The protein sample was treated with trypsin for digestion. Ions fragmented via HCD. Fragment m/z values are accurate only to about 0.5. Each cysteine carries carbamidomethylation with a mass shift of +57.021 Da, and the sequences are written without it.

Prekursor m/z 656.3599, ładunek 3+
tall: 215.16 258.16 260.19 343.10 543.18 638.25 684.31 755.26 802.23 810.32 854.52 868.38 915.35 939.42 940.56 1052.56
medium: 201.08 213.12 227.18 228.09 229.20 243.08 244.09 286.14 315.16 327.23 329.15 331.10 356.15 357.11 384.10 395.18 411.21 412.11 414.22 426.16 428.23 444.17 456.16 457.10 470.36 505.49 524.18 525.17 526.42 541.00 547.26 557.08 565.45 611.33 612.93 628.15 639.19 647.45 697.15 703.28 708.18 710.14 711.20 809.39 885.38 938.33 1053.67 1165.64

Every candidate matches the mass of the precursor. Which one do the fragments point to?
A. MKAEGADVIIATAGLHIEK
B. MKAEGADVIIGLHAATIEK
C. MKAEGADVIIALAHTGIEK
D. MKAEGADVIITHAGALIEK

Candidate C, MKAEGADVIIALAHTGIEK. Compare the matched b and y ions: 14 for A, 12 for B, 17 for C and 12 for D.

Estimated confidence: 99%
Interpreted peaks: 260.19: b2 | 331.10: b3 | 470.36: y9^2 | 547.26: y5 | 612.93: y18^3 | 684.31: y6 | 703.28: b7 | 755.26: y7 | 802.23: b8 | 854.52: y17^2 | 868.38: y8 | 915.35: b9 | 939.42: y9 | 940.56: y9 iso1 | 1052.56: y10 | 1053.67: y10 iso1 | 1165.64: y11